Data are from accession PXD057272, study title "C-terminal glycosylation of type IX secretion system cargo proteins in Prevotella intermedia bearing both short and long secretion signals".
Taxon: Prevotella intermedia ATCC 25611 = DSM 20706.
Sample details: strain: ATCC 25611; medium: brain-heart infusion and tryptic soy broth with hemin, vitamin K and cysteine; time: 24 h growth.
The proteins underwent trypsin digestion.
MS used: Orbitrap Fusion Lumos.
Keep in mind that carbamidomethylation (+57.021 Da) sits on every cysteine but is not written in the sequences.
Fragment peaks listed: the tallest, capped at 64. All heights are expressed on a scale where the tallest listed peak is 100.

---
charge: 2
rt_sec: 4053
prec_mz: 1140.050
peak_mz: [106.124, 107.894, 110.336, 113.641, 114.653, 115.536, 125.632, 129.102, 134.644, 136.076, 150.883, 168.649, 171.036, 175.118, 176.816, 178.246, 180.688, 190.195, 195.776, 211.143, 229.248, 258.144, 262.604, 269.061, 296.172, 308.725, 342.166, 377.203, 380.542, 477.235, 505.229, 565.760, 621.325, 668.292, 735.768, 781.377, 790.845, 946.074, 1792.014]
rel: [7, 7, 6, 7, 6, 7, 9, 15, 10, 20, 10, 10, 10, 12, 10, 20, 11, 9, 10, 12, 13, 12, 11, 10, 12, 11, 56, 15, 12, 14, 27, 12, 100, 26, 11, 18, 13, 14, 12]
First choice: [Acetyl]-ALDYYLLM[Oxidation]DAFGNIPFTEK [0.40]
Measured neutral mass: 2278.085 Da
Fragment matches:
y_1-H2O: 129.10
Imm-Y: 136.08
internal-IP: 211.14
y_2-H2O: 258.14
b_3: 342.17
y_3: 377.20
a_4: 477.24
b_4: 505.23
y_5: 621.33
b_5: 668.29
b_6: 781.38